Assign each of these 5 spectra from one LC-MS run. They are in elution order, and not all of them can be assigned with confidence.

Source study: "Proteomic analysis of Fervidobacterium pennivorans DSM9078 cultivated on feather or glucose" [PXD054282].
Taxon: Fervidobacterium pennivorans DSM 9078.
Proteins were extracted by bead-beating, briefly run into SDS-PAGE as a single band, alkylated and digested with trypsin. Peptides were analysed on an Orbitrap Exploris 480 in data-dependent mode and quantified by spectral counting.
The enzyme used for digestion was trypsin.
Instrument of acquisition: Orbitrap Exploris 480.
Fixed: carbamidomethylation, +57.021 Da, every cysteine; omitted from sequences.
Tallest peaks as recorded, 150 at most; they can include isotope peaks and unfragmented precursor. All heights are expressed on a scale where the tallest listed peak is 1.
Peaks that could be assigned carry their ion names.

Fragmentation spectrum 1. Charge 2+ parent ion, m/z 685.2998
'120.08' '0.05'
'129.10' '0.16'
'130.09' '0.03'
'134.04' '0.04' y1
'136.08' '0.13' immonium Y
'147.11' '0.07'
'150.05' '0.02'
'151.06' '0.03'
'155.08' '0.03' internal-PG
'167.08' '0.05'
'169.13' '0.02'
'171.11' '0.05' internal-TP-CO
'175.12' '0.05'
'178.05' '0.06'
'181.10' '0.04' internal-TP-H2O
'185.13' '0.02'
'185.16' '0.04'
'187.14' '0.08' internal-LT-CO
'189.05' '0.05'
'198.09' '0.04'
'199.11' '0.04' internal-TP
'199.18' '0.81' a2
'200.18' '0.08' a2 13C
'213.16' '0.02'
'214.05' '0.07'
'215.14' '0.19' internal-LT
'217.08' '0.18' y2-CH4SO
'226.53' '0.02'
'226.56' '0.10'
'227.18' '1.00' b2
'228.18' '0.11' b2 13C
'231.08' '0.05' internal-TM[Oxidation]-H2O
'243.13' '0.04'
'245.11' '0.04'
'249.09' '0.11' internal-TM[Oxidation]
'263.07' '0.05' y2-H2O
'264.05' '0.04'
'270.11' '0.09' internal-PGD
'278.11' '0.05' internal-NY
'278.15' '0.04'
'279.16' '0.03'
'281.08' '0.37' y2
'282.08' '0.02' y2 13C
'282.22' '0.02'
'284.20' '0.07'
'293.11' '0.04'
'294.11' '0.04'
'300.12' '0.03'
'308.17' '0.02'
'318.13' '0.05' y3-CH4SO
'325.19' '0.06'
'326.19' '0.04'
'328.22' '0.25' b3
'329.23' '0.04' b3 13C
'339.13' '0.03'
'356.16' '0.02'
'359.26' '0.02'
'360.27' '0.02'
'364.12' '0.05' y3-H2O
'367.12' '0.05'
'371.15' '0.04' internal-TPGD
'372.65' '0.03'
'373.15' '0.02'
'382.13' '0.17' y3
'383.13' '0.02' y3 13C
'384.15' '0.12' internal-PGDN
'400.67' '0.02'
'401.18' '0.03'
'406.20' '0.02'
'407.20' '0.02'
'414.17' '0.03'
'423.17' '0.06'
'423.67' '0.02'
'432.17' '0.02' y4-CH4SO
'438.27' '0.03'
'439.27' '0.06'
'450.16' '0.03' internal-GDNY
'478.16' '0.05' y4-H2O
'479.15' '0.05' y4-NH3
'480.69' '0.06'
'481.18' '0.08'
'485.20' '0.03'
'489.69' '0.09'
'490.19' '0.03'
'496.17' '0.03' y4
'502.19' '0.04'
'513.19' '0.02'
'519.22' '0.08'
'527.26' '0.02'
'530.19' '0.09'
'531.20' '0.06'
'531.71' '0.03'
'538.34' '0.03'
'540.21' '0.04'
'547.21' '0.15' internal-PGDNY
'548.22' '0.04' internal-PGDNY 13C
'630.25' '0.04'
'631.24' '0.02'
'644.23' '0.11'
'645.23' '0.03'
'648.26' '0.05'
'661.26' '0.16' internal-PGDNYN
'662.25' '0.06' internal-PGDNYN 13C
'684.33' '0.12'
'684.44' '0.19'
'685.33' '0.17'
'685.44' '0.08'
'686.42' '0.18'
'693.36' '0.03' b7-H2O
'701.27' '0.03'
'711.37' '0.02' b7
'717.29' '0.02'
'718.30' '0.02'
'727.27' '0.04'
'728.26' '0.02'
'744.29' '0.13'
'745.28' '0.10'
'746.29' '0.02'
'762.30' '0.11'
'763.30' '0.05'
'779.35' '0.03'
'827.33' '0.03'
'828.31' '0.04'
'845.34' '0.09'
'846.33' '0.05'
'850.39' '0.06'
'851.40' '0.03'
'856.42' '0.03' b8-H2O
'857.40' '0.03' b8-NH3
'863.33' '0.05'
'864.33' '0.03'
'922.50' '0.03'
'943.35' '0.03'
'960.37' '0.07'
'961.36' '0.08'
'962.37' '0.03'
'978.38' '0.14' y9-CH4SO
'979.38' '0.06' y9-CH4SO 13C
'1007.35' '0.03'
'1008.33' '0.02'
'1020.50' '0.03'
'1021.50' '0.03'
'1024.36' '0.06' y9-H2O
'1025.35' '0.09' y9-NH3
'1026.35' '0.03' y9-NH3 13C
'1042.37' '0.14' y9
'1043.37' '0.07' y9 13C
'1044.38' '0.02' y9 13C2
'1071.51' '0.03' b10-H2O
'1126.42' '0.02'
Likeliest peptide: ILTPGDNYNTM[Oxidation]D (0.99)
Modifications: oxidation on M11
Cleavages seen: 7 of 11
Measured neutral mass: 1368.585 Da

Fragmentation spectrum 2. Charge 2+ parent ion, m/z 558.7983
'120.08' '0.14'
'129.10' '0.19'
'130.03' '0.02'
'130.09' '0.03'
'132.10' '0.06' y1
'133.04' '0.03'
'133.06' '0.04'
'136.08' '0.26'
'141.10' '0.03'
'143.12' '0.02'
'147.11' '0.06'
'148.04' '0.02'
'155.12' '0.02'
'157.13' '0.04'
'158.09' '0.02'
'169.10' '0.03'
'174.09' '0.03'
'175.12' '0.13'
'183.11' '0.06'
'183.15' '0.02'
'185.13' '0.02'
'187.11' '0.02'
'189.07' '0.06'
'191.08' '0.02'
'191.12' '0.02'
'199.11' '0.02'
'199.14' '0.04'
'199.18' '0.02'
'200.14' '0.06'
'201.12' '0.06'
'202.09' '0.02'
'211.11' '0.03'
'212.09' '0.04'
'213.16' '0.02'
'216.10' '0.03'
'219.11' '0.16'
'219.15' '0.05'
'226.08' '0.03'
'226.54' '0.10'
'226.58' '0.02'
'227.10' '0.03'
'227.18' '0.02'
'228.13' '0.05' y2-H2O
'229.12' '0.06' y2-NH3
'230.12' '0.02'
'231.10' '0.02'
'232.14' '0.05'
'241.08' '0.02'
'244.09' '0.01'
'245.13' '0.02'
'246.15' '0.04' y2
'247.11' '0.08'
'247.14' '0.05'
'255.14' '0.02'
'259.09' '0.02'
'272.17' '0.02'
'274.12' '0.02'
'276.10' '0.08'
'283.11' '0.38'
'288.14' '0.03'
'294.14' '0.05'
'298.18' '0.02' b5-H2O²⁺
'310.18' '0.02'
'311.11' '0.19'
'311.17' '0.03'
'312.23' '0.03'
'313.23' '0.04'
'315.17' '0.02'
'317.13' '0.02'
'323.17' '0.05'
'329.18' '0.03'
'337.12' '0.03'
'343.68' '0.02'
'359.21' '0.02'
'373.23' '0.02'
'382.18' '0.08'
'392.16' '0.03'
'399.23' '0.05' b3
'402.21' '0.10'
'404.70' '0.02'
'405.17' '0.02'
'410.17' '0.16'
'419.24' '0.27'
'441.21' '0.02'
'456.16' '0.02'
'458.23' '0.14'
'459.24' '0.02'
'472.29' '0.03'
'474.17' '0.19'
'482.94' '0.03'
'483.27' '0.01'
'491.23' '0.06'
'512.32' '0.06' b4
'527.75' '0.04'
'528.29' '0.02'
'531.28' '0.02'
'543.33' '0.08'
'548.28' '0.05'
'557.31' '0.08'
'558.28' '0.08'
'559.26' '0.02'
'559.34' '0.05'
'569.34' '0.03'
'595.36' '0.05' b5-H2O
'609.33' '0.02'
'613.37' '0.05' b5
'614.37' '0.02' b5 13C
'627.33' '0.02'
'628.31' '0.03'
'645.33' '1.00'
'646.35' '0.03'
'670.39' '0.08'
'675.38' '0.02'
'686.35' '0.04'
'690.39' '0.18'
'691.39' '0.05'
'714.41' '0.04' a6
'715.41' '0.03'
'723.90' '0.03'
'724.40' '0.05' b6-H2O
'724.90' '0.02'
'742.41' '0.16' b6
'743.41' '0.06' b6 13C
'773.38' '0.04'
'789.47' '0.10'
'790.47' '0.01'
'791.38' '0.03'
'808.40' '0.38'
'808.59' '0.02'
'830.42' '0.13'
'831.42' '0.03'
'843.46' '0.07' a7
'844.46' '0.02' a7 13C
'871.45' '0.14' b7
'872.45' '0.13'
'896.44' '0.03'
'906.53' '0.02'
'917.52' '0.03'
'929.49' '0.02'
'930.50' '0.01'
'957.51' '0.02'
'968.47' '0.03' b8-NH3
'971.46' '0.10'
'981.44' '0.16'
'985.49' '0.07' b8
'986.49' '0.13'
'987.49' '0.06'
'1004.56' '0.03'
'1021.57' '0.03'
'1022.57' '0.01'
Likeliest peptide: RIELTEENL (0.85); or something unlisted (0.15)
Modifications: none
Cleavages seen: 6 of 8
Measured neutral mass: 1115.582 Da

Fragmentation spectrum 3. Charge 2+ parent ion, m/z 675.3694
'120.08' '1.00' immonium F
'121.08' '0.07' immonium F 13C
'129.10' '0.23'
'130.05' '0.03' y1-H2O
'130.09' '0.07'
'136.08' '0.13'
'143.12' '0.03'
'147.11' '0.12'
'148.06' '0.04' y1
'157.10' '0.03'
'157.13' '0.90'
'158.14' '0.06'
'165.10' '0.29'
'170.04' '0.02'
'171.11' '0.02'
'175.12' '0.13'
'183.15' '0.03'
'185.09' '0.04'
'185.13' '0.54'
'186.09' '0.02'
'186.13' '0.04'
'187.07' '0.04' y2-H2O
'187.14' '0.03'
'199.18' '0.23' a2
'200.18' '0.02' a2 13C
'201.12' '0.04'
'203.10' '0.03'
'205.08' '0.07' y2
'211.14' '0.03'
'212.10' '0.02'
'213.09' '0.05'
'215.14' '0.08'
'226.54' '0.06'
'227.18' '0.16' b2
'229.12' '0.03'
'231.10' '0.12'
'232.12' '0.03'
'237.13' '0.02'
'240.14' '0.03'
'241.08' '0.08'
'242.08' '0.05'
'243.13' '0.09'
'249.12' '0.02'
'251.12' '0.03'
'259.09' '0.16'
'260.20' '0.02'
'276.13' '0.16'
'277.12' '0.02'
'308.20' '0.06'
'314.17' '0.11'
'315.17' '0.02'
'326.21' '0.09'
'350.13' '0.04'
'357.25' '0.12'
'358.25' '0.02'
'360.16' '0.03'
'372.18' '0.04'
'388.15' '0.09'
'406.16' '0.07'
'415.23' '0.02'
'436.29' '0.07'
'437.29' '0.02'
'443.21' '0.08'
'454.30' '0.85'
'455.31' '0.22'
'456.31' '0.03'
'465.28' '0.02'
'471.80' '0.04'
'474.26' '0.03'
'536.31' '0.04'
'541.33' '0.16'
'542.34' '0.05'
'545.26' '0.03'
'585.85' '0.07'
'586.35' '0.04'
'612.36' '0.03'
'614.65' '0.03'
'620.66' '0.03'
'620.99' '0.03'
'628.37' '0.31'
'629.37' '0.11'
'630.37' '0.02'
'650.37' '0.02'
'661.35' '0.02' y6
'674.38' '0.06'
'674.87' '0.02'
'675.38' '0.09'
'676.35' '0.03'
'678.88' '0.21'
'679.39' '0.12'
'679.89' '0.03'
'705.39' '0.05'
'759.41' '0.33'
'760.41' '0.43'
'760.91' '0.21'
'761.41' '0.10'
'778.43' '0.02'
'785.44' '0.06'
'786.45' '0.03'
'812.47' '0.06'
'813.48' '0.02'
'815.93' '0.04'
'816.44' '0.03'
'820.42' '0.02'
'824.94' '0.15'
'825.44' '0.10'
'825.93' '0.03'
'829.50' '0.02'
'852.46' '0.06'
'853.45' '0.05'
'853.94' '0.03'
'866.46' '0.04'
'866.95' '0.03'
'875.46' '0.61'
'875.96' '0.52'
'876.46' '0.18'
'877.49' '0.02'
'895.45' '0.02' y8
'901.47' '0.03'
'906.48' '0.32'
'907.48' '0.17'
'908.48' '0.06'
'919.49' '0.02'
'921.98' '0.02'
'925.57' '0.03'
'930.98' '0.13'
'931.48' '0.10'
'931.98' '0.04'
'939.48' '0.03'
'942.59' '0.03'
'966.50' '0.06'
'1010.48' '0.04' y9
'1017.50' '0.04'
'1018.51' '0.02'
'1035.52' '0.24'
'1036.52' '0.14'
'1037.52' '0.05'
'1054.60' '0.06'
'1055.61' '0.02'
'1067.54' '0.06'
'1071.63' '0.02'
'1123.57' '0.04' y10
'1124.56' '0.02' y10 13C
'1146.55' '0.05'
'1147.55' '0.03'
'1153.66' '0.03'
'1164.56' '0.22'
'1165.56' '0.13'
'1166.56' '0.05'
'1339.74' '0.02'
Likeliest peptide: ILIDSFKQTVGE (0.35); or something unlisted (0.65)
Measured neutral mass: 1348.724 Da

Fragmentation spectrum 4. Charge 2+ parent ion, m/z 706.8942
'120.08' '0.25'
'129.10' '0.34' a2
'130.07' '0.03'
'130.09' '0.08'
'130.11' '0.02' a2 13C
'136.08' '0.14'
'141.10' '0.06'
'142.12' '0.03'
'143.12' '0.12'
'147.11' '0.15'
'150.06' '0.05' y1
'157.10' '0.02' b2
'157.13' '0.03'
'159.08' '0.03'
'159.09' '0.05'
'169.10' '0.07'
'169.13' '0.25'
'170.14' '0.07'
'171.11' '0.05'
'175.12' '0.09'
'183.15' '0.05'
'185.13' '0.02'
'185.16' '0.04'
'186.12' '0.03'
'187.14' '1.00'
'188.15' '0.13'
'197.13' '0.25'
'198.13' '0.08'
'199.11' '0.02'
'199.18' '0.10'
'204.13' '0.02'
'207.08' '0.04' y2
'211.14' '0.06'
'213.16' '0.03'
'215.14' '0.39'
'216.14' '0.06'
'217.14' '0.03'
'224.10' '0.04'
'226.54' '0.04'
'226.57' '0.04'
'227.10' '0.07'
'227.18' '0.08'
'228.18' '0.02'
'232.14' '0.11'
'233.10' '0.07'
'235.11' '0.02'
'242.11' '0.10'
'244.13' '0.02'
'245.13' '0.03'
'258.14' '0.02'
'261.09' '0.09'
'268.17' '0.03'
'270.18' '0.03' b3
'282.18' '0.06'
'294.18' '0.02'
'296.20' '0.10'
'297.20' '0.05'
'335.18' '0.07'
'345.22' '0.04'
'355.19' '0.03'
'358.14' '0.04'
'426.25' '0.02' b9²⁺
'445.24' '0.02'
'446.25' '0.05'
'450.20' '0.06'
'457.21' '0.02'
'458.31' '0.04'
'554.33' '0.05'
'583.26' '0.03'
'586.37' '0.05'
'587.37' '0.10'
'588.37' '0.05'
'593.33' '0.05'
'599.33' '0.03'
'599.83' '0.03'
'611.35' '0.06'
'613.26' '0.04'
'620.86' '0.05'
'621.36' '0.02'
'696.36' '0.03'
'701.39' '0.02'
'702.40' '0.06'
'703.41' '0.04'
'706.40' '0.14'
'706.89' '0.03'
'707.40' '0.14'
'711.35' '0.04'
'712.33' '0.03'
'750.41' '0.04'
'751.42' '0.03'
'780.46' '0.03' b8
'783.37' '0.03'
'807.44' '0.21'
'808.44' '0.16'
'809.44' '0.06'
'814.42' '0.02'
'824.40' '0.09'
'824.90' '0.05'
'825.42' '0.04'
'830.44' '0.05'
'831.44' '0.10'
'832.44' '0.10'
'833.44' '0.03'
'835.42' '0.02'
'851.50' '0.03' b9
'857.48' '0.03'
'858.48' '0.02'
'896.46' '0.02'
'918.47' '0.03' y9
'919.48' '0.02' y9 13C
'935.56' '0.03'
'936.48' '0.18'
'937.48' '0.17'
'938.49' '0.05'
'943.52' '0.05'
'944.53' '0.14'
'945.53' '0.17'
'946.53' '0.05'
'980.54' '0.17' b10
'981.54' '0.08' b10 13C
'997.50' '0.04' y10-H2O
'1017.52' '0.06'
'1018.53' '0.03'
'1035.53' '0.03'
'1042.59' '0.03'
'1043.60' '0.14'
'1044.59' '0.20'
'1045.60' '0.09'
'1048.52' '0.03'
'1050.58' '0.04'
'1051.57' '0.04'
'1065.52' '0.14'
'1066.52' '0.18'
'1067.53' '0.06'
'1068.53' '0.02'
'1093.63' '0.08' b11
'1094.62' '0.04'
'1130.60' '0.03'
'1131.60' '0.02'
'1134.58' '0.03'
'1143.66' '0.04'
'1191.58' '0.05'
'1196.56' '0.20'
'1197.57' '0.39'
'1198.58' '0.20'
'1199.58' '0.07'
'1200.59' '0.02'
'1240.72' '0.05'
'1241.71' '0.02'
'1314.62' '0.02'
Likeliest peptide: GVIKPGVEAEIIGM (0.75); or APIICFVGPPGVGK at M+1 (0.10)
Measured neutral mass: 1411.774 Da

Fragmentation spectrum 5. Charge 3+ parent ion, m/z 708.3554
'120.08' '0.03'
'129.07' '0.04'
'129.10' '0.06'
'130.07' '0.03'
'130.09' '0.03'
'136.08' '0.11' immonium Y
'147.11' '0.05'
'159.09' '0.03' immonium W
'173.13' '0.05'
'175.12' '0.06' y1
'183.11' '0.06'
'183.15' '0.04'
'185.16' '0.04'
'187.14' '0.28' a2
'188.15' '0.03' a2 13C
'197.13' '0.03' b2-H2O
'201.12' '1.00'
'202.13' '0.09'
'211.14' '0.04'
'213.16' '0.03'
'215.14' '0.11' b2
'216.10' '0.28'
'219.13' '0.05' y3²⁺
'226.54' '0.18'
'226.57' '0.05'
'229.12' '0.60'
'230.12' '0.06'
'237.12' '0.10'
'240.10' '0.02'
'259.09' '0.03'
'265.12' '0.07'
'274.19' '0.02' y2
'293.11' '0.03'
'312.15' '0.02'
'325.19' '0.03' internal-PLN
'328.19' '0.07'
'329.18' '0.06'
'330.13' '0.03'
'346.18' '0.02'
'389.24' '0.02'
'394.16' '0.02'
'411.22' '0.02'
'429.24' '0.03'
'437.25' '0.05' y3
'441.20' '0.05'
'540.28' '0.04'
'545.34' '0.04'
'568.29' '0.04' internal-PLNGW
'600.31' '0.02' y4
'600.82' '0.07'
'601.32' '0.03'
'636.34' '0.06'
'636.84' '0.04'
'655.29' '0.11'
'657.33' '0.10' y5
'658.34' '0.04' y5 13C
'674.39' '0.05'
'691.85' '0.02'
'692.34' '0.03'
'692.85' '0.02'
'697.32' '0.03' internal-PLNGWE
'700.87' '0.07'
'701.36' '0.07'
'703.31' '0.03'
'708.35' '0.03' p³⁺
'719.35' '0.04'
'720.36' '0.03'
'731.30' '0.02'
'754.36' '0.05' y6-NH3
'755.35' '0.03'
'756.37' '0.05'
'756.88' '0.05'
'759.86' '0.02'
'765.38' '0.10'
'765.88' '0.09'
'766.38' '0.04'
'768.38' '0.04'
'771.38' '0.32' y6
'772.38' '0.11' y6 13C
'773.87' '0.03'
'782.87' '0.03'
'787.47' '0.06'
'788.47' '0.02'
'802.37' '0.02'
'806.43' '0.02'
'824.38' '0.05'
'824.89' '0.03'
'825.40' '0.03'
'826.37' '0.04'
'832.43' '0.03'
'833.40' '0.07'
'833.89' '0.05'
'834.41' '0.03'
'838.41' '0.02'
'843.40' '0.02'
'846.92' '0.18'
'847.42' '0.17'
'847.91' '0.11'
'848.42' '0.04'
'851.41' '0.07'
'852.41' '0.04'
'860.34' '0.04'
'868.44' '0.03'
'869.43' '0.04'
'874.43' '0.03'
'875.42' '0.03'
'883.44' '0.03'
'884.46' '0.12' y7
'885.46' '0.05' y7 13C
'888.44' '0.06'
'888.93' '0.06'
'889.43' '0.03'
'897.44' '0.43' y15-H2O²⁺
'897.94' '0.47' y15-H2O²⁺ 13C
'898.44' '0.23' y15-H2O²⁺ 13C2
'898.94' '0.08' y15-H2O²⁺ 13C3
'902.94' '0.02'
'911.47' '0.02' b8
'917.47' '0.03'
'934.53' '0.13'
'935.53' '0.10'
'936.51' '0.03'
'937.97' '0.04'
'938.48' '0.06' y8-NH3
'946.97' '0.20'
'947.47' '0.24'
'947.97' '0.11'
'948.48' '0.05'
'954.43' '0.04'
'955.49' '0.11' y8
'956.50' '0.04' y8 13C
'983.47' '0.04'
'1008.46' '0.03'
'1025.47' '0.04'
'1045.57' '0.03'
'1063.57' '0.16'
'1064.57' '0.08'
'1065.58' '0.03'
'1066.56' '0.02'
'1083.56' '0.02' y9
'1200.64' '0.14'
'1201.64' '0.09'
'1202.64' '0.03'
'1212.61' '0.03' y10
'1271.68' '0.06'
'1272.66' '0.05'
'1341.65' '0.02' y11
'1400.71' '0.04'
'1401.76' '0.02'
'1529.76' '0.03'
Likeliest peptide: TLPLNGWEEQAINGYYVR (0.99)
Modifications: none
Cleavages seen: 12 of 17
Measured neutral mass: 2122.044 Da